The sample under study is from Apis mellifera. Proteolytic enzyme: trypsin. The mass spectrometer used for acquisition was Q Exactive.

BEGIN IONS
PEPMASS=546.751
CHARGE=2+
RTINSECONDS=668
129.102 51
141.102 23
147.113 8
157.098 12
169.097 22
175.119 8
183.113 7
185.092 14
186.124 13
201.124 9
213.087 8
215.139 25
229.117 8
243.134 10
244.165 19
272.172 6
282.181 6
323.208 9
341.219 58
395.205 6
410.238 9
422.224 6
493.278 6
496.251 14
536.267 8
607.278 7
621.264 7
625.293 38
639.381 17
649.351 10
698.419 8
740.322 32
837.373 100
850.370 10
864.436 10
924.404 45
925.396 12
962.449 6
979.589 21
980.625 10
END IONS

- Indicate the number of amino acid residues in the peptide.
  Peptide length = 10 residues.

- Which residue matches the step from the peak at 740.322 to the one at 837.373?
  The gap equals 97.051 and corresponds to proline (P), which has a residue mass of 97.053.

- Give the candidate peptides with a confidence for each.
  1) APSPDETYGR	99%

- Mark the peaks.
  a2 141.10; int. PS-CO 157.10; b2 169.10; y1 175.12; int. PS 185.09; int. PD 213.09; y3 395.21; y4 496.25; y5-H2O 607.28; y5 625.29; y6 740.32; y7 837.37; y8 924.40
Probable second peptide in the scan: IDTNLNSTSK (2+), giving y1 147.11; b2 229.12; y4 422.22; y5 536.27; y6 649.35; y8 864.44